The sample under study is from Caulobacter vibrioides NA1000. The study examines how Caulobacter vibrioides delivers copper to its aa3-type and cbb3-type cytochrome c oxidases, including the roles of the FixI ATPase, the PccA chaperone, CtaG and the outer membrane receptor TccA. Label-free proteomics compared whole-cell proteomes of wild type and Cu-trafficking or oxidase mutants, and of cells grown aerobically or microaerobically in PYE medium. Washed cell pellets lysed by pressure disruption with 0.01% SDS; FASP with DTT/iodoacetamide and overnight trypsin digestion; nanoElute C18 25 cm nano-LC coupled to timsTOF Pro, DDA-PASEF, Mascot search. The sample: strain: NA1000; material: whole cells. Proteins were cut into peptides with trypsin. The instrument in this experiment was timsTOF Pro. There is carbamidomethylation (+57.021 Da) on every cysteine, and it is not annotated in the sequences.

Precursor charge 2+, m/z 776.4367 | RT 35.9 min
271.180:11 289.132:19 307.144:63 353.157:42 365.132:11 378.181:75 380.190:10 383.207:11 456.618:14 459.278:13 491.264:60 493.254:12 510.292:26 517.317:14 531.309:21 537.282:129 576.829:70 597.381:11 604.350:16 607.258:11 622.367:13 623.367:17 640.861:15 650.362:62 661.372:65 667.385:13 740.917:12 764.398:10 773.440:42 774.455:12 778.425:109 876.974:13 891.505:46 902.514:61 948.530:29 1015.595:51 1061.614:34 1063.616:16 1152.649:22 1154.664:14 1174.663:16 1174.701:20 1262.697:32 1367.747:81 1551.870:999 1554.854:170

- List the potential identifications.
  AISQHLQIGILACK - high, 99%

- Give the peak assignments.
  307.14 (y2); 378.18 (y3); 491.26 (y4); 604.35 (y5); 661.37 (y6); 774.46 (y7); 902.51 (y8); 1015.60 (y9); 1152.65 (y10); 576.83 (y10^2); 640.86 (y11^2); 1367.75 (y12); 740.92 (y13^2); 537.28 (b5); 650.36 (b6); 778.43 (b7); 891.51 (b8); 948.53 (b9); 1061.61 (b10); 531.31 (b10^2); 1174.70 (b11); 623.37 (b12^2); 289.13 (y2-H2O); 622.37 (a6); 1551.87 (p); 353.16 (internal SQH)

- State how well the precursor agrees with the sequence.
  The calculated m/z equals 776.4374; accordingly, the error equals -0.9 ppm.

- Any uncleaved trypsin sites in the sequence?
  There are none.

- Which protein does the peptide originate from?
  AMP nucleosidase (amn, A0A0H3C461), residues 448 to 461.